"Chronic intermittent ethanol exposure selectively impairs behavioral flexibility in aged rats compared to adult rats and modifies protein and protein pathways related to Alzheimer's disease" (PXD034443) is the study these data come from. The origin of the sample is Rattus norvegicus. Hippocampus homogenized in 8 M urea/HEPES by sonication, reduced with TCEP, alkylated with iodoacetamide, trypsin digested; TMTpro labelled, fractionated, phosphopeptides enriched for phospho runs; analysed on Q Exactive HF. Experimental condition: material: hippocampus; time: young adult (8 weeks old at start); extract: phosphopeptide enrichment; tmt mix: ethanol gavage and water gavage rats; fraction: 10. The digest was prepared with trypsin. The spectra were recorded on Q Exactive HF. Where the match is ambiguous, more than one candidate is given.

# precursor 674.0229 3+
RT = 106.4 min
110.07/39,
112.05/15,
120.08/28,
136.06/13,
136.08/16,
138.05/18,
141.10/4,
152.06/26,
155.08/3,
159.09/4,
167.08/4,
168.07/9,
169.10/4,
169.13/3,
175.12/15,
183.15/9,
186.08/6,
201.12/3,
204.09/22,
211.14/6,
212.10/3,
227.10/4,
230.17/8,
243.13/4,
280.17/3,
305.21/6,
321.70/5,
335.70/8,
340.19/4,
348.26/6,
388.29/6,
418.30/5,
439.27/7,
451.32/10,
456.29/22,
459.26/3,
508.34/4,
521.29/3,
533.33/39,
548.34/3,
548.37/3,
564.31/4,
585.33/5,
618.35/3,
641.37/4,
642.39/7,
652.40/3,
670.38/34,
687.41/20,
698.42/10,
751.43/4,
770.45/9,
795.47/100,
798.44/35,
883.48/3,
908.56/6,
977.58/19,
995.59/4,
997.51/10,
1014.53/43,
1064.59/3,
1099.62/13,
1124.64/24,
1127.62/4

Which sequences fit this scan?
{"(+304.21)-LDHQFS(+79.97)LPLEPALR": 0.99}

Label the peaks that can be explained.
| m/z | ion |
|---|---|
| 795.47 | y7 |
| 1014.53 | b6-H3PO4 |
| 110.07 | imm H |
| 533.33 | b2 |
| 798.44 | b4 |
| 670.38 | b3 |
| 120.08 | imm F |
| 1124.64 | y10-H3PO4 |
| 456.29 | y4 |
| 977.58 | y9-H3PO4 |
| 175.12 | y1 |
| 698.42 | y6 |
| 183.15 | internal LP-CO |
| 770.45 | a4 |
| 335.70 | b3 2+ |
| 439.27 | y4-NH3 |
| 642.39 | a3 |
| 908.56 | y8 |
| 305.21 | cleaved tag |
| 211.14 | internal LP |
| 585.33 | y5 |
| 418.30 | b1 |
| 169.10 | internal PA |
| 564.31 | b7-H3PO4 2+ |
| 227.10 | internal EP |
| 340.19 | internal PLE |
| 641.37 | prec-H3PO4 3+ |
| 141.10 | internal PA-CO |
| 243.13 | internal LE |
| 1127.62 | b7-H3PO4 |

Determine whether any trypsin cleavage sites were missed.
No site was missed.